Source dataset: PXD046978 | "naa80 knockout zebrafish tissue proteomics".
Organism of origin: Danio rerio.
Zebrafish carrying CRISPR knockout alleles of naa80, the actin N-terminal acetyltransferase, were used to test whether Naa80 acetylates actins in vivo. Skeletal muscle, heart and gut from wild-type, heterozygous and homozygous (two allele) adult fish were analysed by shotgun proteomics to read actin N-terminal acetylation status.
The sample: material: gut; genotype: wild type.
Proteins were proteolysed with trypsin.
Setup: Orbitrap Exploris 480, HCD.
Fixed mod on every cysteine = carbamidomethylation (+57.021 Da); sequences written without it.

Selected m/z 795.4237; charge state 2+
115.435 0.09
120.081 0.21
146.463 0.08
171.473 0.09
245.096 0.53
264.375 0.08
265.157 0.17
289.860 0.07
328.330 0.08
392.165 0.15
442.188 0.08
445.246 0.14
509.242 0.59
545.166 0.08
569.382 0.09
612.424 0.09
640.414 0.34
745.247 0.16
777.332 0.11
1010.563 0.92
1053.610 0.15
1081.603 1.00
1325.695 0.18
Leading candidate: RVIISAPSADAPM(ox)FV (very likely, 90%)
Modified residues: oxidation on M13; Theoretical neutral mass: 1588.8283 Da; Precursor error: +2.8 ppm; Bond coverage: 5 of 14; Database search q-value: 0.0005; From protein: Glyceraldehyde-3-phosphate dehydrogenase (gapdh, Q5XJ10); Protein positions: 116-130; Protein's organism: Danio rerio; Cleavage: one end was not made by the enzyme; Order not fixed by the main ion series: R1-S5, P7-D10, P12-M13, F14-V15
Assigned peaks:
immonium F	120.081
int(PM(ox))	245.096
y2	265.157
int(PM(ox)F)	392.165
y4-CH4SO	445.246
y4	509.242
b5	569.382
a6	612.424
b6	640.414
b10	1010.563
a11	1053.610
b11	1081.603
b13	1325.695